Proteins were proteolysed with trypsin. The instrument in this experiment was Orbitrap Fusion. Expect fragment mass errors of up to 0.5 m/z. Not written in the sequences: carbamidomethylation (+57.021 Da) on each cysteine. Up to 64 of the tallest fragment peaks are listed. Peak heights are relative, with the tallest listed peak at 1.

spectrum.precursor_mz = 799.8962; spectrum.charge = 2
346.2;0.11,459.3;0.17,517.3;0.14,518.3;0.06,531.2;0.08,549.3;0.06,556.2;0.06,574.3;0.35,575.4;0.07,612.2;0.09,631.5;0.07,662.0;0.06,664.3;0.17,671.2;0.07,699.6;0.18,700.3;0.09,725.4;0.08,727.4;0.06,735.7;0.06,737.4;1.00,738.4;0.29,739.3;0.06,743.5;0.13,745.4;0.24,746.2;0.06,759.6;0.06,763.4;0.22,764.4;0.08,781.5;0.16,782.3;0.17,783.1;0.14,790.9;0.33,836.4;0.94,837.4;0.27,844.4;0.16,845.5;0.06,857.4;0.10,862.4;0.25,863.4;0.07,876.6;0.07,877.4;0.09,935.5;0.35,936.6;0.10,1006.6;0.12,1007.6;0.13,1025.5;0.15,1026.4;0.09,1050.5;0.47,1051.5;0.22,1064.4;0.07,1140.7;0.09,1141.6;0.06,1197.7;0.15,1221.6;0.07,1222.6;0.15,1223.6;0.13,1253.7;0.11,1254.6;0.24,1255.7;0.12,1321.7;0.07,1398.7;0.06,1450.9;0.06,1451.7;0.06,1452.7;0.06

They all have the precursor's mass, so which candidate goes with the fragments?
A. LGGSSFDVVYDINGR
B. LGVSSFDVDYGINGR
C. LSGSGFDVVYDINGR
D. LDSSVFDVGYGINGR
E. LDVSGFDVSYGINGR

C, i.e. LSGSGFDVVYDINGR. Looking at matched b and y ions, we get 16 for A, 5 for B, 20 for C, 8 for D and 5 for E.

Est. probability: 0.99
Marked peaks: y3 +NGR at 346.2, y4 +I at 459.3, y5 +D at 574.3, y6 +Y at 737.4, y7 +V at 836.4, y8 +V at 935.5, y9 +D at 1050.5, y10 +F at 1197.7, y11 +G at 1254.6, y13 +GS at 1398.7, y13++ at 700.3, y14++ +S at 743.5, b6 at 549.3, b7 +D at 664.3, b8 +V at 763.4, b9 +V at 862.4, b10 +Y at 1025.5, b11 +D at 1140.7, b12 +I at 1253.7, b6-H2O at 531.2, b8-H2O at 745.4, b9-H2O at 844.4, b10-H2O at 1007.6, precursor-H2O++ at 790.9, y5 M+1 at 575.4, y6 M+1 at 738.4, b8-H2O M+1 at 746.2, b8 M+1 at 764.4, y7 M+1 at 837.4, b9-H2O M+1 at 845.5, b9 M+1 at 863.4, y8 M+1 at 936.6, b10 M+1 at 1026.4, y9 M+1 at 1051.5, b11 M+1 at 1141.6, y11 M+1 at 1255.7